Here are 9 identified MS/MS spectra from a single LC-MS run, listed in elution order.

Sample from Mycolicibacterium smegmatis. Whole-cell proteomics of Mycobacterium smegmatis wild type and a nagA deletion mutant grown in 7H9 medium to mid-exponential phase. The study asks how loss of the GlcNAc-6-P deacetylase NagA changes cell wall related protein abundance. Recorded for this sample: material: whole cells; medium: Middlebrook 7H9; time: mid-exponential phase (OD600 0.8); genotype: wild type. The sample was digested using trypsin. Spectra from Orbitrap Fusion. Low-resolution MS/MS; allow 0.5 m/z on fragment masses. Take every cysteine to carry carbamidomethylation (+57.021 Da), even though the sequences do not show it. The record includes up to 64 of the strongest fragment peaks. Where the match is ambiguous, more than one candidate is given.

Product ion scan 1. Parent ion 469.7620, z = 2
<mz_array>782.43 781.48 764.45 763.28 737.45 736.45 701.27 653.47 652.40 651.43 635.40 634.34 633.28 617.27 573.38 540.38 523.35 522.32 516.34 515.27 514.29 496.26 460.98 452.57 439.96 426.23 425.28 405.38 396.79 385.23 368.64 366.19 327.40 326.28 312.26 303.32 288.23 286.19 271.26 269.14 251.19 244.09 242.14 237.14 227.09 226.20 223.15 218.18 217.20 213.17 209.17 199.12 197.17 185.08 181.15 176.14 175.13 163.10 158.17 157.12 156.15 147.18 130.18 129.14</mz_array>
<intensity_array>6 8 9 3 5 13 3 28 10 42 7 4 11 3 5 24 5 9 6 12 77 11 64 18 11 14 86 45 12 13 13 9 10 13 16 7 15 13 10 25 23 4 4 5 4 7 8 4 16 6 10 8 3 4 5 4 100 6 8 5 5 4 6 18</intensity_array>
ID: ERIDHLR
Estimated probability: 99%
Next best: n/a
Theoretical neutral mass: 937.5094 Da | Mass error: +0.1 ppm | Observed mass: 937.509 Da | Residues the ladder does not order: none
Ion assignments:
157.12,y1-H2O
158.17,y1-NH3
175.13,y1
269.14,b2-NH3
286.19,b2
288.23,y2
405.38,y6^2
425.28,y3
426.23,y3 iso1
460.98,precursor-H2O^2
496.26,b4-H2O
514.29,b4
515.27,b4 iso1
522.32,y4-H2O
540.38,y4
633.28,b5-H2O
635.40,y5-H2O
651.43,b5
652.40,b5 iso1
653.47,y5
736.45,a6
764.45,b6

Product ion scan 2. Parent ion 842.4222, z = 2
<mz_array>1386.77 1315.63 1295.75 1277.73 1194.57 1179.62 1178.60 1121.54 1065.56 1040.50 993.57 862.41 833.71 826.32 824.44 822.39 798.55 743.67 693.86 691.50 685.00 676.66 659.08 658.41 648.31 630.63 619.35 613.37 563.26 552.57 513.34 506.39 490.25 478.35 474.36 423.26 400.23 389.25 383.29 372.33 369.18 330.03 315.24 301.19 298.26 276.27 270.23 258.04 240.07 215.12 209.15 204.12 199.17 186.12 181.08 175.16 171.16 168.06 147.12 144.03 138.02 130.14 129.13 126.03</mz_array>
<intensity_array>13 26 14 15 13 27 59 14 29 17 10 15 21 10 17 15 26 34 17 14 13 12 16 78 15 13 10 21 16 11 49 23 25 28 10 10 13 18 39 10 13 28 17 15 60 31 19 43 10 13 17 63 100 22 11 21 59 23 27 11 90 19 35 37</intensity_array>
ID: VVVAHGQMNEETLEK
Estimated probability: 99%
Next best: n/a
Theoretical neutral mass: 1682.8298 Da | Mass error: +0.0 ppm | Observed mass: 1682.830 Da | Residues the ladder does not order: N9-E10
Ion assignments:
129.13,y1-H2O
147.12,y1
171.16,a2
181.08,b2-H2O
199.17,b2
270.23,a3
276.27,y2
298.26,b3
369.18,b4
372.33,y3-NH3
389.25,y3
478.35,a5
490.25,y4
506.39,b5
563.26,b6
619.35,y5
648.31,b12^2
658.41,y11^2
691.50,b7
693.86,y12^2
743.67,y13^2
822.39,b8
833.71,precursor-H2O^2
862.41,y7
993.57,y8
1065.56,b10
1121.54,y9
1178.60,y10
1179.62,y10 iso1
1194.57,b11
1277.73,b12-H2O
1295.75,b12
1315.63,y11
1386.77,y12

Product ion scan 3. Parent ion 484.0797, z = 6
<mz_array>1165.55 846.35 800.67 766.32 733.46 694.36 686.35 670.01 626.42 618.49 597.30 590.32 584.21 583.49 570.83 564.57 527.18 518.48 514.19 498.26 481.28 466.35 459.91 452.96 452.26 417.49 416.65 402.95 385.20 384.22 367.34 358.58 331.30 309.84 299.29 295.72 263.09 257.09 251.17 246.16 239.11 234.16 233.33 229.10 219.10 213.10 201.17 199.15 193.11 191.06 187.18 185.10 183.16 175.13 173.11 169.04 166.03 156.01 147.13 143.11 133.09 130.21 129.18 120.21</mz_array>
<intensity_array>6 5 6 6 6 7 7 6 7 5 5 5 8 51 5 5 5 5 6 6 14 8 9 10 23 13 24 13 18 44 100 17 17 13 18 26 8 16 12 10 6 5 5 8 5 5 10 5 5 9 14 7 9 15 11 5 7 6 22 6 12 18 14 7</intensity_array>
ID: RAVGPHDVAFDIHFAGICHSDIHTVK
Estimated probability: 90%
Next best: n/a
Theoretical neutral mass: 2898.4348 Da | Mass error: -0.1 ppm | Observed mass: 2898.435 Da | Residues the ladder does not order: R1-G4, P5-H6, F10-D11, I12-D21, I22-T24
Ion assignments:
120.21,immonium F
129.18,a1 or y1-H2O
130.21,y1-NH3
147.13,y1
229.10,y2-NH3
246.16,y2
299.29,a3 or y5^2
309.84,b6^2
367.34,b7^2
384.22,b4
416.65,b8^2
452.26,b9^2
466.35,y4-H2O
583.49,b11^2
590.32,a6
597.30,y5
618.49,b6
694.36,y6-H2O
733.46,b7
1165.55,b11

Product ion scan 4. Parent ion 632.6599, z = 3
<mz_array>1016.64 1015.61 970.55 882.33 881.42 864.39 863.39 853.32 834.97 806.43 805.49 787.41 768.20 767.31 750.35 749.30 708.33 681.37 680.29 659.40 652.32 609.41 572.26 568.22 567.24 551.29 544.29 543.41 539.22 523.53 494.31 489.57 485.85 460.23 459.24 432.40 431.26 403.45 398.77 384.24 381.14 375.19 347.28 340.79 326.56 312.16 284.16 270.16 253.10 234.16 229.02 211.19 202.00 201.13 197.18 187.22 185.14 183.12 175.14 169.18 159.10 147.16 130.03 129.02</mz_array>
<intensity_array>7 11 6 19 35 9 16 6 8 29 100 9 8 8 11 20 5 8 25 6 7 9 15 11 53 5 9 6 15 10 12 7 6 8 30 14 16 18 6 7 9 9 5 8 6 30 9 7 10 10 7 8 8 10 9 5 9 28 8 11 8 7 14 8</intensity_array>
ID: HDAGWISNPLPVDFLSK
Estimated probability: 99%
Next best: n/a
Theoretical neutral mass: 1894.9577 Da | Mass error: +0.1 ppm | Observed mass: 1894.958 Da | Residues the ladder does not order: H1-D2, A3-G4, P9-L10
Ion assignments:
129.02,y1-H2O
147.16,y1
159.10,immonium W
234.16,y2
253.10,b2
284.16,b5^2
340.79,b6^2
347.28,y3
381.14,b4
384.24,b7^2
403.45,y7^2
494.31,y4
539.22,a5
567.24,b5
568.22,b5 iso1
609.41,y5
652.32,a6
680.29,b6
681.37,b6 iso1
708.33,y6
749.30,b7-H2O
750.35,b7-H2O iso1
767.31,b7
787.41,y7-H2O or y14^2
805.49,y7
806.43,y7 iso1
863.39,b8-H2O
864.39,b8-H2O iso1
881.42,b8
882.33,b8 iso1
1015.61,y9
1016.64,y9 iso1

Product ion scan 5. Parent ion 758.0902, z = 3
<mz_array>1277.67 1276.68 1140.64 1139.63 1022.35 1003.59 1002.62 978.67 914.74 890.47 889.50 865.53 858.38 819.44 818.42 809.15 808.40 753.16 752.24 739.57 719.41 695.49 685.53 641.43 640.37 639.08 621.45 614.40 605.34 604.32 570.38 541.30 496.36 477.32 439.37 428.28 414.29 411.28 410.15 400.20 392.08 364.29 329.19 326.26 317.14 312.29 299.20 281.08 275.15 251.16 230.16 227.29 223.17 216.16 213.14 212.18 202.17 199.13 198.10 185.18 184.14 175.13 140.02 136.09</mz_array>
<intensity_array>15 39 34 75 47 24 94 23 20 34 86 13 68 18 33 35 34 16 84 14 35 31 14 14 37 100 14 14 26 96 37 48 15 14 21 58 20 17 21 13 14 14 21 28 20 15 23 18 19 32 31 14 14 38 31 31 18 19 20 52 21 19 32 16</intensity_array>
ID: QTSQLVLIIHHLAVDGVSWR
Estimated probability: 99%
Next best: n/a
Theoretical neutral mass: 2271.2488 Da | Mass error: -0.0 ppm | Observed mass: 2271.249 Da | Residues the ladder does not order: Q1-T2, G16-W19
Ion assignments:
175.13,y1
202.17,a2
212.18,b2-H2O
213.14,b2-NH3
223.17,b4^2
230.16,b2
299.20,b3-H2O
317.14,b3
541.30,b5-NH3
570.38,y10^2
604.32,y5
605.34,y5 iso1
639.08,y11^2
640.37,b6-NH3
641.43,b6-NH3 iso1
695.49,y12^2
719.41,y6
808.40,y14^2
818.42,y7
819.44,y7 iso1
858.38,y15^2
865.53,b8-H2O
889.50,y8
890.47,y8 iso1
914.74,y16^2
978.67,b9-H2O or y17^2
1002.62,y9
1003.59,y9 iso1
1022.35,y18^2
1139.63,y10
1140.64,y10 iso1
1276.68,y11
1277.67,y11 iso1

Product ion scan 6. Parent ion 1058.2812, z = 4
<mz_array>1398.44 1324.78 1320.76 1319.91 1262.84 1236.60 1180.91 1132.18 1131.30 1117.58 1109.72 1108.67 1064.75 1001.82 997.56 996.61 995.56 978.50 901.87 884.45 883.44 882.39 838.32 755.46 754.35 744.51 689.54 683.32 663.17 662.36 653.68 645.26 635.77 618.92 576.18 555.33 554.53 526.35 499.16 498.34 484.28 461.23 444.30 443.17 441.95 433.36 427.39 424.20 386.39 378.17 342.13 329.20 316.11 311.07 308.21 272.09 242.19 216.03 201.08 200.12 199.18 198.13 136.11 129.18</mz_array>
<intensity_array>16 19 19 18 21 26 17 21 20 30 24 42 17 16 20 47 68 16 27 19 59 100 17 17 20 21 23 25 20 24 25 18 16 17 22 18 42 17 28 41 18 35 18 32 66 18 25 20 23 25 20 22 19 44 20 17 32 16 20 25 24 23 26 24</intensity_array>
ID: IGHFVEAQILQSLGVDYVDESEVLTPADYTNHIDKWK
Estimated probability: 90%
Next best: n/a
Theoretical neutral mass: 4229.0957 Da | Mass error: -0.0 ppm | Observed mass: 4229.096 Da | Residues the ladder does not order: I1-H3, F4-E6, L13-V15, D16-V18, D19-T25, P26-I33, K35-K37
Ion assignments:
136.11,immonium Y
308.21,b3
316.11,y2-NH3
342.13,b6^2
378.17,b7^2
441.95,b8^2
461.23,y3
498.34,b9^2
576.18,y4
618.92,b11^2
662.36,b12^2
683.32,b6
744.51,y12^2
754.35,b7
882.39,b8
883.44,b8 iso1
978.50,b9-NH3
995.56,b9
996.61,b9 iso1
1108.67,b10
1109.72,b10 iso1
1131.30,y19^2
1236.60,b11
1319.91,y22^2

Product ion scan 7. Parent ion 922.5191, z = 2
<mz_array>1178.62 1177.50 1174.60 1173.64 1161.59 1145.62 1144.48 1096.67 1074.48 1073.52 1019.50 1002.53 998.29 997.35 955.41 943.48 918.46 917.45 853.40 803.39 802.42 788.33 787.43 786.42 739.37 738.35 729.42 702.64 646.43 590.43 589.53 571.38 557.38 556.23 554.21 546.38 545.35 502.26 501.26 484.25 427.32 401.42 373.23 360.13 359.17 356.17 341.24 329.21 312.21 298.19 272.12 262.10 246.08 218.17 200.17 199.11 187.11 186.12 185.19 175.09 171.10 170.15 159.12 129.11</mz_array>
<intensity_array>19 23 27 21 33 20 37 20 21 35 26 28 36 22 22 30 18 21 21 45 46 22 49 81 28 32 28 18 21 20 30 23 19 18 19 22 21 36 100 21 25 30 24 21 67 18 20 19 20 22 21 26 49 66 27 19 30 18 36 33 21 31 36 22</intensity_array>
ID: IAIIGGGSM[+15.9949]GEALLSGLLR
Estimated probability: 90%
Next best: n/a
Theoretical neutral mass: 1843.0237 Da | Mass error: -0.0 ppm | Observed mass: 1843.024 Da | Residues the ladder does not order: I1-A2, I4-E11, S15-G16
Ion assignments:
175.09,y1
185.19,b2
298.19,b3
401.42,y3
545.35,y5
1002.53,b11
1073.52,b12
1074.48,b12 iso1

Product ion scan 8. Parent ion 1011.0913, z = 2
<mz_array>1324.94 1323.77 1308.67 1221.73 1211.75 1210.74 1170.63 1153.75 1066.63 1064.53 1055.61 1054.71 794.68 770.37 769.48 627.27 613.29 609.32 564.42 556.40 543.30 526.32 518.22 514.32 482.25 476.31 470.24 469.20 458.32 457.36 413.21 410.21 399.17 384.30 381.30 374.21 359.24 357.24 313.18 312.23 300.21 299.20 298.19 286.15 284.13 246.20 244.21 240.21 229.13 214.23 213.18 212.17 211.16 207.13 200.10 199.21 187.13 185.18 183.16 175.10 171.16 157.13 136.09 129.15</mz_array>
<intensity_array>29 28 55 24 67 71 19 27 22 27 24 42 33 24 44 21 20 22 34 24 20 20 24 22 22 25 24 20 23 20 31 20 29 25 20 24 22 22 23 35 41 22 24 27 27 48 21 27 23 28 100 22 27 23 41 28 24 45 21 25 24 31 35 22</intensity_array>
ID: TALAAGAAALGVATIPEALALR
Estimated probability: 99%
Next best: n/a
Theoretical neutral mass: 2020.1681 Da | Mass error: -0.0 ppm | Observed mass: 2020.168 Da | Residues the ladder does not order: T1-L3, A5-A7, A13-I15, P16-E17, A18-L19, A20-L21
Ion assignments:
157.13,y1-H2O
175.10,y1
286.15,b3
357.24,b4
359.24,y3
410.21,b5-H2O
457.36,a6
526.32,y5-NH3
543.30,y5
556.40,b7
609.32,b8-H2O
627.27,b8
769.48,y7
770.37,y7 iso1
1054.71,y10
1055.61,y10 iso1
1153.75,y11
1210.74,y12
1211.75,y12 iso1
1323.77,y13
1324.94,y13 iso1

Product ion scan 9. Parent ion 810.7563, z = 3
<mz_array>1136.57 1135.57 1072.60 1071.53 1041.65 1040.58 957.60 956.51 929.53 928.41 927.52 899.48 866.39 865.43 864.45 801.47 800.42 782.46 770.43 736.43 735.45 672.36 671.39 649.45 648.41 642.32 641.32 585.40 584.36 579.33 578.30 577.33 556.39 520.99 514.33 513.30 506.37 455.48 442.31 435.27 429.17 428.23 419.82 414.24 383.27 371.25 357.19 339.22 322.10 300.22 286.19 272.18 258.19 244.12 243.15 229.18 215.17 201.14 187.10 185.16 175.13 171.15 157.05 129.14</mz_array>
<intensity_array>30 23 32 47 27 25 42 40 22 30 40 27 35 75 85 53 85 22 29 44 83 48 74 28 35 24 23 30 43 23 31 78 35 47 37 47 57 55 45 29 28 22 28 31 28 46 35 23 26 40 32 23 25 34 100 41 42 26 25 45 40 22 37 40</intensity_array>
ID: IELGEVQSALAALDGVESAAAIM[+15.9949]R
Estimated probability: 99%
Next best: n/a
Theoretical neutral mass: 2429.2472 Da | Mass error: -0.0 ppm | Observed mass: 2429.247 Da | Residues the ladder does not order: I1-E2, L3-V6, Q7-L10, A11-L13, D14-V16
Ion assignments:
175.13,y1
215.17,a2
243.15,b2
322.10,y2
339.22,b3-NH3
435.27,y3
506.37,y4
577.33,y5
578.30,y5 iso1
641.32,b6
648.41,y6
735.45,y7
736.43,y7 iso1
864.45,y8
899.48,a9
927.52,b9 or b19^2
1040.58,b10
1135.57,y11